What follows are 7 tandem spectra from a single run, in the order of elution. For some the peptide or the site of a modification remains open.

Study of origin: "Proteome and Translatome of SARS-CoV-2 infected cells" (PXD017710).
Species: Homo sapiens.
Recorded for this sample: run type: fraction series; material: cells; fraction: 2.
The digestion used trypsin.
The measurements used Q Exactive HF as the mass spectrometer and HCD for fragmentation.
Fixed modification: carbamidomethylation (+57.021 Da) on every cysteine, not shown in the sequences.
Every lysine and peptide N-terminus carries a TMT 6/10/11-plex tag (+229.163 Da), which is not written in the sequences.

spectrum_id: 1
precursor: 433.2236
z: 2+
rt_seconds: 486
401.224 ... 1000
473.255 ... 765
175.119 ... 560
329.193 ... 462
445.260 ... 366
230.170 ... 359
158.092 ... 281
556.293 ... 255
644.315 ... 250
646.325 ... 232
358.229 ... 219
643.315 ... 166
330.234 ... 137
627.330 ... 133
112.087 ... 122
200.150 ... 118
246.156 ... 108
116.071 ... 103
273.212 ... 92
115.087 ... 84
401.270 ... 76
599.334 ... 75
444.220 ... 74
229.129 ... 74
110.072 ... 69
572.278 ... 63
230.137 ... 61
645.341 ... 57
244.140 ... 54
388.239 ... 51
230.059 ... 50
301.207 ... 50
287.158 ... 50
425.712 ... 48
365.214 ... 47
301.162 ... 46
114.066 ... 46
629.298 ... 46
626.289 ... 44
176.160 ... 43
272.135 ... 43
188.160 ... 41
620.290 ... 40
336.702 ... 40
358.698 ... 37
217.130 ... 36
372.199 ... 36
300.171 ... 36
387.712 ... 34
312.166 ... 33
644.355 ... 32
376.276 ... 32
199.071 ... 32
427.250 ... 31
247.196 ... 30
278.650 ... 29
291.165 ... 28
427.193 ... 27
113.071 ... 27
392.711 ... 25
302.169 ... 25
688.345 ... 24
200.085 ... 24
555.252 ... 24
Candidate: unidentified

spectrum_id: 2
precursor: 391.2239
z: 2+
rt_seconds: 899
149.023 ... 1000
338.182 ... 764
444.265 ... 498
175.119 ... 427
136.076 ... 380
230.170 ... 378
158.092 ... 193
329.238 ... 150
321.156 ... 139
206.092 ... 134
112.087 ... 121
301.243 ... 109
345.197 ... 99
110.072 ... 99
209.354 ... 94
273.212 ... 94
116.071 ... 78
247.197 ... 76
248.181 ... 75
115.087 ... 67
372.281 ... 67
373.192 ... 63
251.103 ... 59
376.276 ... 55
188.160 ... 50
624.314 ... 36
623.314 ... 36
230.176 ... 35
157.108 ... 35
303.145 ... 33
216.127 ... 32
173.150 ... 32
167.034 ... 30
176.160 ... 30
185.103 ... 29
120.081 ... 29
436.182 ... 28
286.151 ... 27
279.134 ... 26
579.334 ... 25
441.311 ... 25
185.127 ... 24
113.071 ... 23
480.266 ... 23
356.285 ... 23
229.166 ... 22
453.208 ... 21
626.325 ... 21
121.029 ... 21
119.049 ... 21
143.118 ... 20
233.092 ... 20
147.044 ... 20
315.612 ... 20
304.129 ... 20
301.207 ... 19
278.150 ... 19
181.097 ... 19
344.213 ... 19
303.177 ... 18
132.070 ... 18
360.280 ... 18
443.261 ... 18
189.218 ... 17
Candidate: unknown

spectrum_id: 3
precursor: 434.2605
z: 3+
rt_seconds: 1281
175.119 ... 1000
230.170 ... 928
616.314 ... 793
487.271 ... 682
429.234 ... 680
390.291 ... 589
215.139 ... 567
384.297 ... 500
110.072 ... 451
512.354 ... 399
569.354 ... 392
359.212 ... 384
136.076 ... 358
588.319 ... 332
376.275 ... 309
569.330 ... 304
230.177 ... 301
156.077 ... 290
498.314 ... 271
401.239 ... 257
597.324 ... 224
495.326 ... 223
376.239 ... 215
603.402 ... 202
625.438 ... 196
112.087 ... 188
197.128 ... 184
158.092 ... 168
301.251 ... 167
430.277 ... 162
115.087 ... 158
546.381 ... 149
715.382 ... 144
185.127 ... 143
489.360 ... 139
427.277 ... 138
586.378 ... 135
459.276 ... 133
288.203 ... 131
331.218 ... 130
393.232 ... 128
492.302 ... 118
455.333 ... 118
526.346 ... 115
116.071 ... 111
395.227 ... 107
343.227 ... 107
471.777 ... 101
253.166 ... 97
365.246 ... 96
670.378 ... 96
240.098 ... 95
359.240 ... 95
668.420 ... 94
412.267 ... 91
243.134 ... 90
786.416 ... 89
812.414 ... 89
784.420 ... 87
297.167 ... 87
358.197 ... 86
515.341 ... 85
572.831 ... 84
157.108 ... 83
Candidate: EQEVAALRR - good, 85%; alternatively something unlisted - speculative, 15%
Peak annotations: y1 = 175.119, intact tag = 230.170, b3 = 616.314, b2 = 487.271, y5-NH3 = 569.354, b1 = 359.212, a3 = 588.319, y4-NH3 = 498.314, R-NH3 immonium = 112.087, y1-NH3 = 158.092, b4 = 715.382, y3-NH3 = 427.277, y5 = 586.378, a2 = 459.276, y2 = 331.218, y6++ = 343.227, y8++ = 471.777, y6-NH3 = 668.420, int(AALR) = 412.267, b5 = 786.416, y4 = 515.341, y1-H2O = 157.108

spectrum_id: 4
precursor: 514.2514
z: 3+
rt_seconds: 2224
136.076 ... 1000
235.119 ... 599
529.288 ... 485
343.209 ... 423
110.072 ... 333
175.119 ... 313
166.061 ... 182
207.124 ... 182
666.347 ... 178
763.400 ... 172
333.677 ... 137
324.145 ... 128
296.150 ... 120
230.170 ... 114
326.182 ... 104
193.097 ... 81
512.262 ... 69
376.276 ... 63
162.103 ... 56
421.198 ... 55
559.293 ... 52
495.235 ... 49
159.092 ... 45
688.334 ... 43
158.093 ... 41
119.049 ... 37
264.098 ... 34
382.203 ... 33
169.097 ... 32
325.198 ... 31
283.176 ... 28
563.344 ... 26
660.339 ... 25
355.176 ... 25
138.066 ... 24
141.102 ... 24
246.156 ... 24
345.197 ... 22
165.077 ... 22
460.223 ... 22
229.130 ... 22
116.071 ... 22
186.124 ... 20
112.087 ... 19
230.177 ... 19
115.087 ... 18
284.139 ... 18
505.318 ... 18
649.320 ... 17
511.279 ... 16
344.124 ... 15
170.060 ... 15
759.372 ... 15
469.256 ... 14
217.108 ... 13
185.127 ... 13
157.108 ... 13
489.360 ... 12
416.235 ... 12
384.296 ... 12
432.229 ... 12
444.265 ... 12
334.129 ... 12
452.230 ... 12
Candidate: unassigned

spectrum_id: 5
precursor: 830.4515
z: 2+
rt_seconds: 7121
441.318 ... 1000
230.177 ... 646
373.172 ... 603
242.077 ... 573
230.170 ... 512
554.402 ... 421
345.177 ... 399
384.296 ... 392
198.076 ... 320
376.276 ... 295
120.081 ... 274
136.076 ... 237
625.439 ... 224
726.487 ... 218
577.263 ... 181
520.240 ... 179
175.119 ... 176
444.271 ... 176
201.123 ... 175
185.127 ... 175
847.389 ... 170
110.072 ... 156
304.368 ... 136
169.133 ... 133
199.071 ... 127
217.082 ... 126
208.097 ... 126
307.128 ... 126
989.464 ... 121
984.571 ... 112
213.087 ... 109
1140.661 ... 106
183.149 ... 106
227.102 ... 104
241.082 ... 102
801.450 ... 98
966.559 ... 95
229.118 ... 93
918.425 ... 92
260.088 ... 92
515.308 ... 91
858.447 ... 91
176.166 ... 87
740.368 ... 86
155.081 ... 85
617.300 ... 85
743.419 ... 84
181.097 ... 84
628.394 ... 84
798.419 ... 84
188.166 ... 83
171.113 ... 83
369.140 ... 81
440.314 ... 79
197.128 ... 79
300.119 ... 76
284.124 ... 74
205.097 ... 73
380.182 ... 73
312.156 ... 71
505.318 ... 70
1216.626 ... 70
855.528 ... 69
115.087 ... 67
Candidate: no confident match

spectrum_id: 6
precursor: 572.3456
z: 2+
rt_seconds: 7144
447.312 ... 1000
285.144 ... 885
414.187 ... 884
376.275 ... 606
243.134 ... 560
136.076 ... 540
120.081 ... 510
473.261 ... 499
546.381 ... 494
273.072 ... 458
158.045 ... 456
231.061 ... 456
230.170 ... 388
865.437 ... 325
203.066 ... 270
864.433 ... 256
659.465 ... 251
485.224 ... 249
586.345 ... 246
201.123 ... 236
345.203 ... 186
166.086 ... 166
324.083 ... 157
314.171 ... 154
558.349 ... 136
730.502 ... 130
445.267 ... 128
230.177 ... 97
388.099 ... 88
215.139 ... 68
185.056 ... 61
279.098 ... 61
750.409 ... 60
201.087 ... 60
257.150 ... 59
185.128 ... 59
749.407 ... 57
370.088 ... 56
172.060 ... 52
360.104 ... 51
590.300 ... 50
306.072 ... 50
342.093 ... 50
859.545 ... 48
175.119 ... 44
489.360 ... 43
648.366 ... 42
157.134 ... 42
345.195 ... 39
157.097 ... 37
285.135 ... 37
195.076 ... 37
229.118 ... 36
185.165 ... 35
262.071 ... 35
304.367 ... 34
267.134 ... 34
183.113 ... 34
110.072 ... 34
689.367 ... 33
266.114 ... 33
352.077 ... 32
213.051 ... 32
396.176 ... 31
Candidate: unassigned

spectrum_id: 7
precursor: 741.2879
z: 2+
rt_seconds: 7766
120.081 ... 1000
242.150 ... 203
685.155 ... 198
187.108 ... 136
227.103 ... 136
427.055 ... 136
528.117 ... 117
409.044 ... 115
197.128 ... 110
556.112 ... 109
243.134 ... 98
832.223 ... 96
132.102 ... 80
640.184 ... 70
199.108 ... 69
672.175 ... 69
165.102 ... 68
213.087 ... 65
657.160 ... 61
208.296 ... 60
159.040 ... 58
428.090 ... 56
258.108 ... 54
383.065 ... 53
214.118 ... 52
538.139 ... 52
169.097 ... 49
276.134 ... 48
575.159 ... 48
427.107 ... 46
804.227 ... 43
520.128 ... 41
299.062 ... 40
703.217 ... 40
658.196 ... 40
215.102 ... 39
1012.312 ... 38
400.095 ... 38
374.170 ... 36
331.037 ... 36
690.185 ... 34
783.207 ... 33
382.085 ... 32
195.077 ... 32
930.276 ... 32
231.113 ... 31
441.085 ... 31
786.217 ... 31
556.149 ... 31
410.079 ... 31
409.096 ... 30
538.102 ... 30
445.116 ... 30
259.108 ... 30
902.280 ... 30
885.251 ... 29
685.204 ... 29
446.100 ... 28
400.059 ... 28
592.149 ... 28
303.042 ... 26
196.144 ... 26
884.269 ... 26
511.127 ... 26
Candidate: not identified